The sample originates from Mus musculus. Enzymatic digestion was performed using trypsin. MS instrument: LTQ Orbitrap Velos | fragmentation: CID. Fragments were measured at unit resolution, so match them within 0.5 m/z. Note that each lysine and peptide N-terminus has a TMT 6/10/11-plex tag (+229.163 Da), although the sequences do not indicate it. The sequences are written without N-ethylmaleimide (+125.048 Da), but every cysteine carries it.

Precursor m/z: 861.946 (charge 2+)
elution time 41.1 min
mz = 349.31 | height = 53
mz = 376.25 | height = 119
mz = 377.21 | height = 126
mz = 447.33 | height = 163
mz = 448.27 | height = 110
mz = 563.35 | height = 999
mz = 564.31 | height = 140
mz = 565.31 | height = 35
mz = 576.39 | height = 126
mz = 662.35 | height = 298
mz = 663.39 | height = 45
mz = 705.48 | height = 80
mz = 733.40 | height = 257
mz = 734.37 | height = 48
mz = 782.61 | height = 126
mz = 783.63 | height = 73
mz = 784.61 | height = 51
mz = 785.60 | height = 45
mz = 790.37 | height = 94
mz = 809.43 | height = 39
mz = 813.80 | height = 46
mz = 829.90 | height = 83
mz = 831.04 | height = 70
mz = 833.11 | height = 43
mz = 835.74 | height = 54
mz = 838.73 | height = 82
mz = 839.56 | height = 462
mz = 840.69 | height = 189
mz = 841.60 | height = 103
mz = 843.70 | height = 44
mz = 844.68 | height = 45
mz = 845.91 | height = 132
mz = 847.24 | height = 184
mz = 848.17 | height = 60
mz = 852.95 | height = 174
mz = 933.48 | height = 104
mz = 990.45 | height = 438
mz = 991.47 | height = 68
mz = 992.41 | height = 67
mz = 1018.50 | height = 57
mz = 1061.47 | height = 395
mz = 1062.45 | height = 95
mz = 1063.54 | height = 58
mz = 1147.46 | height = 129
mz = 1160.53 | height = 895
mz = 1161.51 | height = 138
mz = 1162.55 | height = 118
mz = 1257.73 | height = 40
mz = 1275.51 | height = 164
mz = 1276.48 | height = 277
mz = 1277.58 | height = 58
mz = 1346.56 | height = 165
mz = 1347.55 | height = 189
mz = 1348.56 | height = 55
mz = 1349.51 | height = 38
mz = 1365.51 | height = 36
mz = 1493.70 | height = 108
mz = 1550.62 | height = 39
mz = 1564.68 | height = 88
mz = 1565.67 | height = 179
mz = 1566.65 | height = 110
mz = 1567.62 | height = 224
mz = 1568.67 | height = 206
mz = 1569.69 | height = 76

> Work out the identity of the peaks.
376.25 y1 +K
447.33 y2 +A
576.39 y3 +E
705.48 y4 +E
933.48 y5 +C
990.45 y6 +G
1061.47 y7 +A
1160.53 y8 +V
1275.51 y9 +D
1346.56 y10 +A
377.21 b1 +F
448.27 b2 +A
563.35 b3 +D
662.35 b4 +V
733.40 b5 +A
790.37 b6 +G
1018.50 b7 +C
1147.46 b8 +E
1276.48 b9 +E
1347.55 b10 +A
349.31 a1
852.95 prec-H2O^2
564.31 b3 M+1
663.39 b4 M+1
734.37 b5 M+1
991.47 y6 M+1
1062.45 y7 M+1
1161.51 y8 M+1
1277.58 b9 M+1
1348.56 b10 M+1

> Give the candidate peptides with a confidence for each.
  FADVAGCEEAK, 0.99

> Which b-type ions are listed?
b1, b2, b3, b4, b5, b6, b7, b8, b9 and b10.